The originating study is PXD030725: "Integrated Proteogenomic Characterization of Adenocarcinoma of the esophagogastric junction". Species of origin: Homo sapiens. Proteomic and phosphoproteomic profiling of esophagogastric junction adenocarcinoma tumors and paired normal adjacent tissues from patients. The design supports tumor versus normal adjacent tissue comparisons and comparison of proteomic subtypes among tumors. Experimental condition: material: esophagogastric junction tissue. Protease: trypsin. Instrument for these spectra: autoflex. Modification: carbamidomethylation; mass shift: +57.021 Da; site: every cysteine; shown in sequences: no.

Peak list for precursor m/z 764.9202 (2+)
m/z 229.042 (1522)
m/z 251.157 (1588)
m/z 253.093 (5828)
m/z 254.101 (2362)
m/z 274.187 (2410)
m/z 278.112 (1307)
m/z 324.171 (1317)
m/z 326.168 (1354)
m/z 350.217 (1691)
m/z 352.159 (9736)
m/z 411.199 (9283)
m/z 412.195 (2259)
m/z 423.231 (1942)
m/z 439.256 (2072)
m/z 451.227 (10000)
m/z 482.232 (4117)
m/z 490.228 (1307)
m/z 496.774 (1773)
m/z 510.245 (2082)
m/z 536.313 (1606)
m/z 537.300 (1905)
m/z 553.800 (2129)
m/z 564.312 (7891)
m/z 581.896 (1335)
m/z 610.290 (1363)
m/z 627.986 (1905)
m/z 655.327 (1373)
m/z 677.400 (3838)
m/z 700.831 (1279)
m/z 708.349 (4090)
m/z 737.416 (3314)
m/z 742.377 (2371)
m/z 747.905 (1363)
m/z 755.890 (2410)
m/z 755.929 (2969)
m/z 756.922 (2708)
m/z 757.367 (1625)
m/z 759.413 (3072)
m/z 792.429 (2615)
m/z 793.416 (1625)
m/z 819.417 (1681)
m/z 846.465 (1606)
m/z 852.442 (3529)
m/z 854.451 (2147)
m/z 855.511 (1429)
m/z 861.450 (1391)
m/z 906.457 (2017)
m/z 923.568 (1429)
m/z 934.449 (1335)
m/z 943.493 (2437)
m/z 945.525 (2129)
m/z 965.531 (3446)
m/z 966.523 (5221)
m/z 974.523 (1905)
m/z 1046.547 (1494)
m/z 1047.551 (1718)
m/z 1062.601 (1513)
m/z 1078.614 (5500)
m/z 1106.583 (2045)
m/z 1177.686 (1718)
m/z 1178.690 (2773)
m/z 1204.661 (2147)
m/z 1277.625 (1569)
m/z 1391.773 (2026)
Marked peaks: y4 = 537.300, y6 +SL = 737.416, y7 +D = 852.442, y8 +L = 965.531, y9 +I = 1078.614, y10 +V = 1177.686, y12 +DV = 1391.773, b2 +HD = 253.093, b3 +V = 352.159, b4 +V = 451.227, b5 +I = 564.312, b6 +L = 677.400, b7 +D = 792.429, b9++ +SL = 496.774, b10 +N = 1106.583, b10++ = 553.800, b8-H2O = 861.450, b9-H2O = 974.523, a3 = 324.171, a4 = 423.231, p-H2O++ = 755.929, internal-NY = 278.112
Likeliest peptide: HDVVILDSLNYIK
Assignment confidence: 99%
Also possible: nothing close
Formula: C70H113N17O21 | Matched intensity: 46% | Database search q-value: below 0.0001 | Protein: Protein KTI12 homolog (KTI12, Q96EK9) | Species: Homo sapiens | Observed mass: 1527.826 Da | Residues whose order the peaks leave open: S8-L9, Y11-K13